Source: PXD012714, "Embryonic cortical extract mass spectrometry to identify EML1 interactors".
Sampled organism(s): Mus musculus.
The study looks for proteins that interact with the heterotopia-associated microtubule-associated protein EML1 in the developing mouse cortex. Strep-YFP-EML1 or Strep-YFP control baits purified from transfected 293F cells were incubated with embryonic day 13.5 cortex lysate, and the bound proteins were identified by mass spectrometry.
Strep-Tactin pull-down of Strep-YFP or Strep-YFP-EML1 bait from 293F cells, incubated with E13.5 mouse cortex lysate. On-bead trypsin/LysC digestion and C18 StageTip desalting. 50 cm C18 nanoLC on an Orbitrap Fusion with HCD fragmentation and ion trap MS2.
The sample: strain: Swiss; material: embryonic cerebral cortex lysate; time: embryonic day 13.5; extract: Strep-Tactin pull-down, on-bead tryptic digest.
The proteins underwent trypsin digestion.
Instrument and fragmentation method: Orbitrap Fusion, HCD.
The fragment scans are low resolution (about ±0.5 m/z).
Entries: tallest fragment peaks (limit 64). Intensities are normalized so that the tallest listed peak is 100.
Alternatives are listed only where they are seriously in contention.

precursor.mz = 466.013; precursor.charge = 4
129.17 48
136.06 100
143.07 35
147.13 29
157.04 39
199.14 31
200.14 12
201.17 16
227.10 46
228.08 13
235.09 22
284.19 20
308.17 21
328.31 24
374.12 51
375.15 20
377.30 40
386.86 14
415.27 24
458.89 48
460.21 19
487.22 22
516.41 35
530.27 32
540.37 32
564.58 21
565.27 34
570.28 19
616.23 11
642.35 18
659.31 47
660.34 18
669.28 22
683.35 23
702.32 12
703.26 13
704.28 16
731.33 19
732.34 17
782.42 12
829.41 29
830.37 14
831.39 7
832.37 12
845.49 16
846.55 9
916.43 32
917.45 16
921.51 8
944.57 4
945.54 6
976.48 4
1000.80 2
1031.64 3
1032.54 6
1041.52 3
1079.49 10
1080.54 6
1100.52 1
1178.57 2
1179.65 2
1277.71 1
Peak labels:
ion	m/z
y1	147.13
y4	530.27
y5	659.31
y6++	386.86
y7	829.41
y7++	415.27
y8	916.43
y8++	458.89
y9	1079.49
y9++	540.37
y10	1178.57
y11	1277.71
y14+++	564.58
b3	284.19
b6	683.35
b7	782.42
b8	945.54
b9	1032.54
y5-NH3	642.35
a2	143.07
immonium Y	136.06
y5 isotope	660.34
y7 isotope	830.37
y8 isotope	917.45
y9 isotope	1080.54
Peptide candidates:
1. LGLHYVVYSGLENIRK, 99%
Mods: none
Formula: C86H137N23O23
Monoisotopic mass: 1860.0258 Da
Matched intensity: 46%
Observed mass: 1860.023 Da
Order not fixed by the main ion series: L1-G2, H4-Y5, N13-R15